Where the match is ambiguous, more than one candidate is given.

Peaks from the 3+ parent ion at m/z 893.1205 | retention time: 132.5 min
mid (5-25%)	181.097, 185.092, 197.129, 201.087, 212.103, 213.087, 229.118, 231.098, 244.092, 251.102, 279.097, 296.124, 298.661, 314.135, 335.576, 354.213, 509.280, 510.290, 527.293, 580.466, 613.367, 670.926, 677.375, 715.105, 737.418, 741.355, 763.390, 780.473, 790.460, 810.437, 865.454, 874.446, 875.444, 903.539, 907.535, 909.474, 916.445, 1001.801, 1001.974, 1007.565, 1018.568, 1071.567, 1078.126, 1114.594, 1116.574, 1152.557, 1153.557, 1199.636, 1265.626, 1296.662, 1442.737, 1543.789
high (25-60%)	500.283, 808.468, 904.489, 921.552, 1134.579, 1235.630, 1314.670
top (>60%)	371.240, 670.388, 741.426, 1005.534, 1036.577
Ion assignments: 371.240 -> y3 +PVR, 500.283 -> y4 +E, 613.367 -> y5 +I, 670.388 -> y6 +G, 741.426 -> y7 +A, 904.489 -> y8 +Y, 1005.534 -> y9 +T, 1134.579 -> y10 +E, 1235.630 -> y11 +T, 201.087 -> b2 +EA, 527.293 -> b5 +VAR, 808.468 -> b8 +PAL, 921.552 -> b9 +L, 1036.577 -> b10 +D, 1199.636 -> b11 +Y, 1314.670 -> b12 +D, 1442.737 -> b13 +Q, 354.213 -> y3-NH3, 1116.574 -> y10-H2O, 509.280 -> b5-H2O, 677.375 -> b7-H2O, 790.460 -> b8-H2O, 903.539 -> b9-H2O, 1018.568 -> b10-H2O, 1296.662 -> b12-H2O, 763.390 -> b14-H2O++, 780.473 -> a8, 197.129 -> internal PV, 213.087 -> internal TE-H2O, 229.118 -> internal LD, 231.098 -> internal TE, 244.092 -> internal DQ, 251.102 -> internal DY-CO, 279.097 -> internal DY, 510.290 -> internal PALLD
Proposed peptides:
  EAVARPALLDYDQTETYAGIEPVR, confident
Modifications: none; Chemical formula: C118H185N31O40; Monoisotopic mass: 2676.3395 Da; Precursor error: +0.1 ppm; Share of listed intensity explained: 76%; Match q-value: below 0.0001; Source protein: tRNA-2-methylthio-N(6)-dimethylallyladenosine synthase (miaB, Q8KB05); Species: Chlorobaculum tepidum

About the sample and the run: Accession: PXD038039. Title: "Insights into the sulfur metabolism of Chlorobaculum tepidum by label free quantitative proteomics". Source organism: Chlorobaculum tepidum TLS. Sample details: material: whole cell lysate; time: 40 hours post incubation. The protein sample was treated with trypsin for digestion. Fragmentation method: HCD.